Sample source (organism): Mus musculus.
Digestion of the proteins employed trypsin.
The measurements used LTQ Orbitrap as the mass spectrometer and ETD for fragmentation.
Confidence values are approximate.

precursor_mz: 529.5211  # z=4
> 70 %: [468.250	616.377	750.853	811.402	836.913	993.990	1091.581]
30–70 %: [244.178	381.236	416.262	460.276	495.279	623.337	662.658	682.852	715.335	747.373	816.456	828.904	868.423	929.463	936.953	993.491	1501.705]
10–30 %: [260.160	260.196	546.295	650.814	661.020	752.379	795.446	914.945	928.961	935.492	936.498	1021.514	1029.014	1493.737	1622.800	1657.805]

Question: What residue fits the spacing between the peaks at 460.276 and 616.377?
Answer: The spacing comes out at 156.101. That corresponds to arginine (R), residue mass 156.101.

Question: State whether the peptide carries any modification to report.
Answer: Yes, record carbamidomethylation on C10.

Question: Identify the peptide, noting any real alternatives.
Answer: IESLRAEFQC[Carbamidomethyl]LEQNHLK - 99%

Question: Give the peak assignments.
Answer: z2+ at 244.178; c2+ at 260.160; y2+ at 260.196; z3+ at 381.236; c4+ at 460.276; z4+ at 495.279; c9++ at 546.295; c5+ at 616.377; z5+ at 623.337; z10++ at 650.814; c11++ at 682.852; z11++ at 715.335; c12++ at 747.373; z12++ at 750.853; z6+ at 752.379; c13++ at 811.402; c7+ at 816.456; z13++ at 828.904; c14++ at 868.423; z15++ at 928.961; z15++ M+1 at 929.463; c15++ at 936.953; c16++ at 993.491; c16++ M+1 at 993.990; c9+ at 1091.581; c12+ at 1493.737; z12+H+ at 1501.705; z13+H+ at 1657.805

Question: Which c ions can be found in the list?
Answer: c2, c4, c5, c7, c9, c11, c12, c13, c14, c15 and c16.

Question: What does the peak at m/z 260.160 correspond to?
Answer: That's c2+ at m/z 260.160, in other words the first 2 residues (IE), charge 1+.

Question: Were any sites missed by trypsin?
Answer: 1: after R5.

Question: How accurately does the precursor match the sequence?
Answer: The expected m/z is 529.5217, making the error -1.2 ppm.